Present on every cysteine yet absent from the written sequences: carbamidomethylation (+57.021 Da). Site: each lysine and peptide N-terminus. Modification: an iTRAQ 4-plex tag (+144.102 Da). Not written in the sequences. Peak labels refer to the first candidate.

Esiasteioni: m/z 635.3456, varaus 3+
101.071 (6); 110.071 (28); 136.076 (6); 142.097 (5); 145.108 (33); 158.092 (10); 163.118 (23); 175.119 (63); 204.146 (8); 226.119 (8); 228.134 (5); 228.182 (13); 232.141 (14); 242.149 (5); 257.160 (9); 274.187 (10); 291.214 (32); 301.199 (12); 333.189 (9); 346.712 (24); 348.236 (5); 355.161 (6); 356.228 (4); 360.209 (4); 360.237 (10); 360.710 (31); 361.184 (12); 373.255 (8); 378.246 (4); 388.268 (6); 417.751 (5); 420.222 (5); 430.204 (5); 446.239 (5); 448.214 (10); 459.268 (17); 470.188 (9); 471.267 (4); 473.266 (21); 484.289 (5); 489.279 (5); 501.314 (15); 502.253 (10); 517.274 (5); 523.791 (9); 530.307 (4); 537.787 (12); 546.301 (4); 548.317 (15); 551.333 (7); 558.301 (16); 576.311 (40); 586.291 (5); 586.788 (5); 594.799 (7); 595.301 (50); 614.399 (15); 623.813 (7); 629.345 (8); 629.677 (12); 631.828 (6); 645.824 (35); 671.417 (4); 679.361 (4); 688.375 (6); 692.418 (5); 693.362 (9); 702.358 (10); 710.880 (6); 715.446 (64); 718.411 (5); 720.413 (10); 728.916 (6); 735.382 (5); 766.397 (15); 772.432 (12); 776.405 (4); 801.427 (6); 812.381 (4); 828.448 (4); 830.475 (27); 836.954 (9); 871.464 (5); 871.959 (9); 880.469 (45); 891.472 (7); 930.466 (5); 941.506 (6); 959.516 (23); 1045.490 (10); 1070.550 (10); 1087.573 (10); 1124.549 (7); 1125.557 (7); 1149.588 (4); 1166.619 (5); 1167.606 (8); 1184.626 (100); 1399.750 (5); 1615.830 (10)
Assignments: y10 at 1184.626, y6 at 715.446, y1 at 175.119, b8++ at 595.301, b9++ at 645.824, cleaved tag at 145.108, b4++ at 360.710, y7 at 830.475, y8 at 959.516, b6++ at 473.266, y13+++ at 558.301, b11++ at 766.397, y4 at 501.314, y5 at 614.399, b1 at 232.141, b2 at 361.184, b7++ at 537.787, y12++ at 772.432, prec-NH3+++ at 629.677, b4 at 720.413, y1-NH3 at 158.092, b3 at 448.214, y9 at 1087.573, int(SK) at 360.237, y9-NH3 at 1070.550, y2 at 274.187, a2 at 333.189, int(PQED) at 470.188, b10-H2O++ at 693.362, y13++ at 836.954, y2-NH3 at 257.160, int(PQ) at 226.119, y10-NH3 at 1167.606, y3 at 373.255, a1 at 204.146, prec-H2O+++ at 629.345, int(PQE) at 355.161, imm(Q) at 101.071, y11++ at 728.916, y8-H2O at 941.506, a4 at 692.418, y4-NH3 at 484.289, int(LQ) at 242.149, b8-NH3++ at 586.788, b3-H2O at 430.204, int(ESK) at 489.279, a3 at 420.222, b8-H2O++ at 586.291, y10-H2O at 1166.619, int(QV) at 228.134, y3-NH3 at 356.228, int(ESK-H2O) at 471.267
Sequence: SESKPQEDTLQVVR - 99%
Precursor mass error: -5.5 ppm
Matched intensity: 63%
Bond coverage: 13 of 13
Source protein: Testis-specific serine/threonine-protein kinase 1 (Tssk1b, Q61241)
Protein positions: 324-337
Species: Mus musculus
Order not shown by the fragments: none

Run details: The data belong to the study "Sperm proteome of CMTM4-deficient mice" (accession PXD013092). This one is from Mus musculus. Sample conditions: material: sperm; itraq mix: Cmtm4 knockout and wild type. Digestion protease: trypsin. Mass spectrometer: Q Exactive.